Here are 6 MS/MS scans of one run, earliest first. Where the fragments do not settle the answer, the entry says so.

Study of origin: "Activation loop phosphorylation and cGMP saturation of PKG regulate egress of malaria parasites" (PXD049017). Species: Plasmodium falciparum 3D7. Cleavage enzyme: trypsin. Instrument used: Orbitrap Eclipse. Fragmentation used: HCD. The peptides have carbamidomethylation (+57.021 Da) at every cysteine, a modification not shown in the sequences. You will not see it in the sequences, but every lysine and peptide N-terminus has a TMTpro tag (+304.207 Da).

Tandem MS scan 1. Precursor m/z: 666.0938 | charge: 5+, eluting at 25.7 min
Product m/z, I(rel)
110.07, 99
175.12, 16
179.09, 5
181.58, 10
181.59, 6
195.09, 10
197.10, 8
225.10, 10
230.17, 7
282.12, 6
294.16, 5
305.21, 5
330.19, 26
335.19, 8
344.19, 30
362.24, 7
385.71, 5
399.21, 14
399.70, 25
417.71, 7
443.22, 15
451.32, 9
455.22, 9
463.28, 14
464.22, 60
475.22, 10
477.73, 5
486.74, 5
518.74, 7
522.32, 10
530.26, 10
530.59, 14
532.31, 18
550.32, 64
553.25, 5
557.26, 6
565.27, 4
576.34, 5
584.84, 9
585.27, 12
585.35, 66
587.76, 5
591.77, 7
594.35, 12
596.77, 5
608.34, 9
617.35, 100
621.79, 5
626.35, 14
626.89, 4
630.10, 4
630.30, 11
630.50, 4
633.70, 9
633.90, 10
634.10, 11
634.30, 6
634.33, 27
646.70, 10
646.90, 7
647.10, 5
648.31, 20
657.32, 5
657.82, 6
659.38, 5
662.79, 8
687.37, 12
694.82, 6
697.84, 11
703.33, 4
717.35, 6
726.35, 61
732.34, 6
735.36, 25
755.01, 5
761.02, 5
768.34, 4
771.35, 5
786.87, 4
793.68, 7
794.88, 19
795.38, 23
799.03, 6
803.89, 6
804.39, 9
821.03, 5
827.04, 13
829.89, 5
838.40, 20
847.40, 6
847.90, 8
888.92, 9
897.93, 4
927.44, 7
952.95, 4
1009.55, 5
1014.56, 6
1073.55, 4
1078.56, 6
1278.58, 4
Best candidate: GTSHM[+15.9949]DSSSNQTSHGVIS[+79.9663]ADEGRGEHSR
Probability correct: 95%
Identified fragments:
mz,ion
110.07,H immonium
175.12,y1
195.09,internal HG
197.10,internal SH-CO
225.10,internal SH
282.12,internal SHG
294.16,internal HGV
305.21,cleaved tag
335.19,b4-H2O^2+
344.19,b4^2+
362.24,b1
399.21,y3
399.70,y7^2+
417.71,b5^2+
455.22,y8-H2O^2+
463.28,b2
464.22,y8^2+
475.22,b6^2+
518.74,b7^2+
522.32,a3
532.31,b3-H2O
550.32,b3
553.25,b8-H2O^2+
557.26,y10^2+
585.27,y5
591.77,y11-H3PO4^2+
596.77,b9-H2O^2+
648.31,y12-H3PO4^2+
659.38,a4
662.79,b10^2+
687.37,b4
697.84,y13-H3PO4^2+
726.35,y14-H3PO4^2+
768.34,b12-H2O^2+
794.88,y15-H3PO4^2+
795.38,y15-H3PO4^2+ M+1
838.40,y16-H3PO4^2+
888.92,y17-H3PO4^2+
927.44,y8
952.95,y18-H3PO4^2+

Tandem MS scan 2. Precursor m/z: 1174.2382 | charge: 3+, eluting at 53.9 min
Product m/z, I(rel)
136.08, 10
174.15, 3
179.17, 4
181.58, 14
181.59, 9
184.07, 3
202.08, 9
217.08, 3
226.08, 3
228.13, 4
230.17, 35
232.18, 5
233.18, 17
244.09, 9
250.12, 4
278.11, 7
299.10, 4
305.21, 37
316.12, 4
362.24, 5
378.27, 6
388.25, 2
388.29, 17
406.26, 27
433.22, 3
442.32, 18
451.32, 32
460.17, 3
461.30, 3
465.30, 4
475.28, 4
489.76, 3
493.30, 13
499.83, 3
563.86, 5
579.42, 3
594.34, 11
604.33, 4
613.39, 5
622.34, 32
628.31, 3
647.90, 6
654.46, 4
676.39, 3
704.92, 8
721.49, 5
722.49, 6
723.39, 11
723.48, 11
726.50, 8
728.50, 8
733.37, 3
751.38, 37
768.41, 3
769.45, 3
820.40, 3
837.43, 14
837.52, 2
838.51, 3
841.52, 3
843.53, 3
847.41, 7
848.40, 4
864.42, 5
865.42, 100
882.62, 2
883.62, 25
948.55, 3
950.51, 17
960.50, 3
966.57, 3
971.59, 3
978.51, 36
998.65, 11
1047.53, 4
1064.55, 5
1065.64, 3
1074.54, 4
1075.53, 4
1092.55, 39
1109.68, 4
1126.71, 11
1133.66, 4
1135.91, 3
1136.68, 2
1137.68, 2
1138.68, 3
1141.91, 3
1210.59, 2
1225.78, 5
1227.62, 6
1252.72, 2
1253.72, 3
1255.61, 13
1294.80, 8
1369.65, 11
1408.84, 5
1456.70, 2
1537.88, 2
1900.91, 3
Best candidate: TSEENINYNSNNSNENS[+79.9663]VQDKK
Probability correct: 99%
Identified fragments:
mz,ion
136.08,Y immonium
184.07,internal NS-H2O
202.08,internal NS
217.08,internal SE
226.08,internal EN-H2O
228.13,internal NI
244.09,internal EN
250.12,internal NY-CO
278.11,internal NY
305.21,cleaved tag
316.12,internal NSN
378.27,a1
406.26,b1
442.32,y2^2+
451.32,y1
460.17,internal SEEN
465.30,a2
475.28,b2-H2O
493.30,b2
499.83,y3^2+
563.86,y4^2+
594.34,a3
604.33,b3-H2O
613.39,y5^2+
622.34,b3
647.90,y6-H3PO4^2+
676.39,internal QDK
704.92,y7-H3PO4^2+
723.39,a4
733.37,b4-H2O
751.38,b4
769.45,y8-H3PO4^2+
837.43,a5
847.41,b5-H2O
848.40,b5-NH3
865.42,b5
883.62,y2
950.51,a6
960.50,b6-H2O
978.51,b6
998.65,y3
1064.55,a7
1074.54,b7-H2O
1075.53,b7-NH3
1092.55,b7
1109.68,y4-NH3
1126.71,y4
1225.78,y5
1227.62,a8
1255.61,b8
1294.80,y6-H3PO4
1369.65,b9
1408.84,y7-H3PO4
1456.70,b10
1537.88,y8-H3PO4

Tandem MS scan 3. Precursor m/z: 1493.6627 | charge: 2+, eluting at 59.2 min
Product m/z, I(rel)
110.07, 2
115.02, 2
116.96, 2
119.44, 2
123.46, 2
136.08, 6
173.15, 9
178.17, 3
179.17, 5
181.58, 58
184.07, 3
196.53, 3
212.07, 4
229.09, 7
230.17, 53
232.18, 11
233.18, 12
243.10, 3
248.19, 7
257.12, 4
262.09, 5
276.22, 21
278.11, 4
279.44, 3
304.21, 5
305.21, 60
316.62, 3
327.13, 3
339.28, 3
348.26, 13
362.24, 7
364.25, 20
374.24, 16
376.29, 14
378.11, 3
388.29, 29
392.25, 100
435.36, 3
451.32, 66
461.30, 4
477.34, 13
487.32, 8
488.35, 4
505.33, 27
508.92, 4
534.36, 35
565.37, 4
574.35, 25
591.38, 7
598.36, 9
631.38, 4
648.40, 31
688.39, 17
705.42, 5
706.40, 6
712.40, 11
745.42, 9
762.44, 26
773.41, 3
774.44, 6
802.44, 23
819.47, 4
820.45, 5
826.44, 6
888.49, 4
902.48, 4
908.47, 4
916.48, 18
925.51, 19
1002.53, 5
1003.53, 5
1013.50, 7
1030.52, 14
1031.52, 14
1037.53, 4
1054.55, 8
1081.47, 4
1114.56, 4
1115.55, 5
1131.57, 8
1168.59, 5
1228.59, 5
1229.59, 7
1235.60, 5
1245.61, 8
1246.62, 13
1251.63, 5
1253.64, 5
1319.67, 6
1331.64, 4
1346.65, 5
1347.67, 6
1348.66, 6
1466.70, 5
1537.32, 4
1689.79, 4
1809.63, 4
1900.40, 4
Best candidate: SIS[+79.9663]NNNNTNTYM[+15.9949]NEYNNM[+15.9949]K
Probability correct: 95%
Identified fragments:
mz,ion
136.08,Y immonium
305.21,cleaved tag
364.25,a1
392.25,b1
451.32,y1
477.34,a2
487.32,b2-H2O
505.33,b2
534.36,y2-CH4SO
574.35,b3-H3PO4
598.36,y2
648.40,y3-CH4SO
688.39,b4-H3PO4
712.40,y3
762.44,y4-CH4SO
802.44,b5-H3PO4
826.44,y4
916.48,b6-H3PO4
925.51,y5-CH4SO
1030.52,b7-H3PO4
1031.52,b7-H3PO4 M+1
1054.55,y6-CH4SO
1131.57,b8-H3PO4
1168.59,y7-CH4SO
1245.61,b9-H3PO4
1346.65,b10-H3PO4

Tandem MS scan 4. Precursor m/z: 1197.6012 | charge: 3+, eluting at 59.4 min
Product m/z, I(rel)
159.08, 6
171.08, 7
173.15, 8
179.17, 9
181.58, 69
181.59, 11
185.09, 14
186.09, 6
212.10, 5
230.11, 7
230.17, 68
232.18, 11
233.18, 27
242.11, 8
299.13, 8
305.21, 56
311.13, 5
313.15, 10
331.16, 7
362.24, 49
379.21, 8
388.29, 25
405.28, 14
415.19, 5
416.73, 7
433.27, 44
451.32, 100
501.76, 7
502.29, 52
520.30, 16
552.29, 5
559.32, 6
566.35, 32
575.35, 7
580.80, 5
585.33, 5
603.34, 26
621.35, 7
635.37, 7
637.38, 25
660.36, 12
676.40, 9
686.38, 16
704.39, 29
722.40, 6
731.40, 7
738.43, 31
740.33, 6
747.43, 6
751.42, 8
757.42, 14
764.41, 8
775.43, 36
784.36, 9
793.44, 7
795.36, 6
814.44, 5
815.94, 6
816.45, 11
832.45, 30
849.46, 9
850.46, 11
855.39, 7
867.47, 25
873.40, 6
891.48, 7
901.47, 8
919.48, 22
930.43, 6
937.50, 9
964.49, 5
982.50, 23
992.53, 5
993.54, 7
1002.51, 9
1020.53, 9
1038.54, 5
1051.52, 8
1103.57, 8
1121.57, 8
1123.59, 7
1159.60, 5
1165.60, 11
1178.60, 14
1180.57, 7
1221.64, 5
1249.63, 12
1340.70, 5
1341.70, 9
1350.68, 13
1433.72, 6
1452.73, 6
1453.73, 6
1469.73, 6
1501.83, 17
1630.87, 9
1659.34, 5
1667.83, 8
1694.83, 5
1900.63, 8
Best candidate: GASTTAGSTT[+79.9663]GATTGANAVQSKDETADK
Probability correct: 55%
Alternative assignments: GASTT[+79.9663]AGSTTGATTGANAVQSKDETADK (prob. 10%); GASTTAGSTTGAT[+79.9663]TGANAVQSKDETADK (prob. 10%); GASTTAGST[+79.9663]TGATTGANAVQSKDETADK (prob. 5%)
The doubt is over which residue is modified.
Identified fragments, assuming the first:
mz,ion
159.08,internal AS
186.09,internal AN
212.10,internal TAG-H2O
230.11,internal TAG
305.21,cleaved tag
331.16,internal TTAG
362.24,b1
405.28,a2
433.27,b2
451.32,y1
502.29,b3-H2O
520.30,b3
566.35,y2
603.34,b4-H2O
621.35,b4
635.37,internal SKD
637.38,y3
704.39,b5-H2O
722.40,b5
738.43,y4
751.42,y8^2+
764.41,internal SKDE
775.43,b6-H2O
793.44,b6
832.45,b7-H2O
849.46,y5-H2O
850.46,b7
867.47,y5
919.48,b8-H2O
937.50,b8
964.49,y6-H2O
982.50,y6
1020.53,b9-H2O
1038.54,b9
1121.57,b10-H3PO4
1178.60,b11-H3PO4
1249.63,b12-H3PO4
1350.68,b13-H3PO4
1501.83,y8

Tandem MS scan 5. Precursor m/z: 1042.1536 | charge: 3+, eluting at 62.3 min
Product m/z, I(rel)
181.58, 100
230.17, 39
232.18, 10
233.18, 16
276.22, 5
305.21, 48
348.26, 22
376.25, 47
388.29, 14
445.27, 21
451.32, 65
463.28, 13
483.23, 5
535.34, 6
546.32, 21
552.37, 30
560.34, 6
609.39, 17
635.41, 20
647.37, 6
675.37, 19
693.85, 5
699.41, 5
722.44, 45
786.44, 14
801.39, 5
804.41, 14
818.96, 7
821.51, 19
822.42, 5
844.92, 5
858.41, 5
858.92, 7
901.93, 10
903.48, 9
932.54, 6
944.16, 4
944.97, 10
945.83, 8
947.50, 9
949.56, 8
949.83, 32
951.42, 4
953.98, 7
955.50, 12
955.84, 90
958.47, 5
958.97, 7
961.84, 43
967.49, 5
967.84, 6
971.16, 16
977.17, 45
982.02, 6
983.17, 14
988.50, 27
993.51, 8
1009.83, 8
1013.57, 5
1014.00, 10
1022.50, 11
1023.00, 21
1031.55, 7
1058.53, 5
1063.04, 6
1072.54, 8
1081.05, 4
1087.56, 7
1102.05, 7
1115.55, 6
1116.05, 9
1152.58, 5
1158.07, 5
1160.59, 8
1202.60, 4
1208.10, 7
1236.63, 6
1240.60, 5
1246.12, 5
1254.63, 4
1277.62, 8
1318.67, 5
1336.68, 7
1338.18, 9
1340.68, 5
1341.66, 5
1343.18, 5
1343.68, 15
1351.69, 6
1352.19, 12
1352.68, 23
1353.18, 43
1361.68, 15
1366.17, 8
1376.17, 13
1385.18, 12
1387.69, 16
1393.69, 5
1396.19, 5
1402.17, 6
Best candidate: AST[+79.9663]EEVS[+79.9663]QERSENSIQVSM[+15.9949]TK
Probability correct: 40%
Alternative assignments: AST[+79.9663]EEVSQERSENS[+79.9663]IQVSM[+15.9949]TK (prob. 30%); AST[+79.9663]EEVSQERS[+79.9663]ENSIQVSM[+15.9949]TK (prob. 20%)
The doubt is over which residue is modified.
Identified fragments, assuming the first:
mz,ion
305.21,cleaved tag
348.26,a1
376.25,b1
445.27,b2-H2O
451.32,y1
463.28,b2
535.34,y2-NH3
546.32,b3-H3PO4
552.37,y2
635.41,y3-CH4SO
675.37,b4-H3PO4
699.41,y3
722.44,y4-CH4SO
786.44,y4
804.41,b5-H3PO4
821.51,y5-CH4SO
903.48,b6-H3PO4
949.56,y6-CH4SO
1013.57,y6
1063.04,y16-H3PO4^2+

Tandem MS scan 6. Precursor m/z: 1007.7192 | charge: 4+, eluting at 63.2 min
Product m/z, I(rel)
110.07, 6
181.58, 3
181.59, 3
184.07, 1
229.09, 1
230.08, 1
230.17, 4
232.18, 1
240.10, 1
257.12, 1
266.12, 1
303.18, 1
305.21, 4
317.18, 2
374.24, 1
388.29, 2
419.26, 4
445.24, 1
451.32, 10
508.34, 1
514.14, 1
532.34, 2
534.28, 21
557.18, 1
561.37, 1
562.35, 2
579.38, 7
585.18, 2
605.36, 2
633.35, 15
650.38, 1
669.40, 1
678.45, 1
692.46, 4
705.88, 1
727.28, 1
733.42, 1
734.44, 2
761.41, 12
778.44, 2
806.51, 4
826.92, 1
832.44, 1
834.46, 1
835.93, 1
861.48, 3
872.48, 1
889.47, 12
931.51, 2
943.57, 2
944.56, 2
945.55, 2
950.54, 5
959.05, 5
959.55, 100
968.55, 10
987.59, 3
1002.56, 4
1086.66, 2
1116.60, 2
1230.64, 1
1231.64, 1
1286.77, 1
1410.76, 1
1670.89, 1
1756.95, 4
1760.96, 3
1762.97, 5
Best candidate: NDVQQINNS[+79.9663]QNNNDNYVHQMTNDHNIQK
Probability correct: 55%
Alternative assignments: NDVQQINNSQNNNDNYVHQMT[+79.9663]NDHNIQK (prob. 20%); NDVQQINNSQNNNDNY[+79.9663]VHQMTNDHNIQK (prob. 15%)
The doubt is over which residue is modified.
Identified fragments, assuming the first:
mz,ion
110.07,H immonium
305.21,cleaved tag
419.26,b1
451.32,y1
534.28,b2
561.37,y2-H2O
562.35,y2-NH3
579.38,y2
605.36,a3
633.35,b3
692.46,y3
733.42,a4
761.41,b4
806.51,y4
826.92,y11-NH3^2+
861.48,a5
889.47,b5
943.57,y5
1002.56,b6
1116.60,b7
1230.64,b8
1231.64,b8 M+1